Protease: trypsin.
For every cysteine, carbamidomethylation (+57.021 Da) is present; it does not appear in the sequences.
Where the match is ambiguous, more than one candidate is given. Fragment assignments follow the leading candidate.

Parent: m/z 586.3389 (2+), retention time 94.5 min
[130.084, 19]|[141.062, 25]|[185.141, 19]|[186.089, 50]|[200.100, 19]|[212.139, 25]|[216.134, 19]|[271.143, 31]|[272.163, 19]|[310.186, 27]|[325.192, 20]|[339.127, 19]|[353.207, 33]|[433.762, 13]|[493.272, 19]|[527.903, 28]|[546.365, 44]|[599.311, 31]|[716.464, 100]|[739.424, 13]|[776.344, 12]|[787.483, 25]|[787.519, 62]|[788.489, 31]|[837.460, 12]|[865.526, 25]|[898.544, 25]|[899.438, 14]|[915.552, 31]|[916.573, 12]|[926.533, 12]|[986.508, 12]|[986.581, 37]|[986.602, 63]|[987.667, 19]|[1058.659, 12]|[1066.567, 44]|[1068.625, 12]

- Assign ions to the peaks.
  - 546.365: y5
- 716.464: y7 +GI
- 787.519: y8 +A
- 915.552: y9 +Q
- 986.602: y10 +A
- 186.089: b2 +NA
- 739.424: b8
- 130.084: y1-NH3
- 898.544: y9-NH3
- 271.143: internal-AAQ
- 272.163: internal-IAS

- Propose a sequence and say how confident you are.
  * NAAQAGIIASKK, 99%

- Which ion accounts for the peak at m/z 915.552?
  m/z 915.552 is labelled y9, which refers to the last 9 residues (QAGIIASKK), charge 1+.

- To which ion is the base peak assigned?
  m/z 716.464 = y7; the last 7 residues (GIIASKK), charge 1+.

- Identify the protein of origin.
  Vacuolating cytotoxin autotransporter (RGC63_06805, A0AAW9KD79, Helicobacter pylori), residues 308 to 319; number of other genes with the same peptide: 1.

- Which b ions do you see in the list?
  b2 and b8.